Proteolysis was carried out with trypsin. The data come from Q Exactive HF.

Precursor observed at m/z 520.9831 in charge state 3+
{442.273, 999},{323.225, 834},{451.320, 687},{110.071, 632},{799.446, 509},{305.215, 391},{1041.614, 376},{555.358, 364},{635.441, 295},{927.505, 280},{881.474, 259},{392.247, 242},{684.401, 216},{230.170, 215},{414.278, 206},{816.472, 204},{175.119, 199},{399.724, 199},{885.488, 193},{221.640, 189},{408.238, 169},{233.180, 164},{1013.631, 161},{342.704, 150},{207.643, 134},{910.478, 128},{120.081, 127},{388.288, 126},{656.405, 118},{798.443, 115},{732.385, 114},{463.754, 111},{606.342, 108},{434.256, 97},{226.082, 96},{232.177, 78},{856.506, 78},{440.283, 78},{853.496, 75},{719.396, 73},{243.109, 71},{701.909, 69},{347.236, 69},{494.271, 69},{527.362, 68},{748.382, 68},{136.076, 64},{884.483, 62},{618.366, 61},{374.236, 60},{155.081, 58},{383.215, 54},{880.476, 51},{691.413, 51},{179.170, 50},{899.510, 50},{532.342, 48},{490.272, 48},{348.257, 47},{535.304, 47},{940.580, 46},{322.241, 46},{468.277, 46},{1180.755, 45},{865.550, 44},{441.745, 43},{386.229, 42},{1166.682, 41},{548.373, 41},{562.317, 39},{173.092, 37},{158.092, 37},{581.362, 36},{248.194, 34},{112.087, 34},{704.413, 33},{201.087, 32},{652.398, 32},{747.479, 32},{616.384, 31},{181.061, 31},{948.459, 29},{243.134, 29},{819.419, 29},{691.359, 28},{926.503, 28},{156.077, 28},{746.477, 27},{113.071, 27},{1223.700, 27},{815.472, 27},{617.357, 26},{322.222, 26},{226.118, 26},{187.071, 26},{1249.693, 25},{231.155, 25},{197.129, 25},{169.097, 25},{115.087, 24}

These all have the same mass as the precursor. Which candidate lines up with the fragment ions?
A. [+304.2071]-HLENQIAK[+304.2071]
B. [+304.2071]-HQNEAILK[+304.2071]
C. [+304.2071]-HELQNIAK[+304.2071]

Answer: A ([+304.2071]-HLENQIAK[+304.2071]).

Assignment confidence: 0.99
What each peak is:
- 110.071: H immonium
- 221.640: b1++
- 305.215: cleaved tag
- 342.704: b3++
- 399.724: b4++
- 414.278: a1+
- 442.273: b1+
- 451.320: y1+
- 463.754: b5++
- 527.362: a2+
- 555.358: b2+
- 635.441: y3+
- 656.405: a3+
- 684.401: b3+
- 746.477: y4-NH3+
- 798.443: b4+
- 926.503: b5+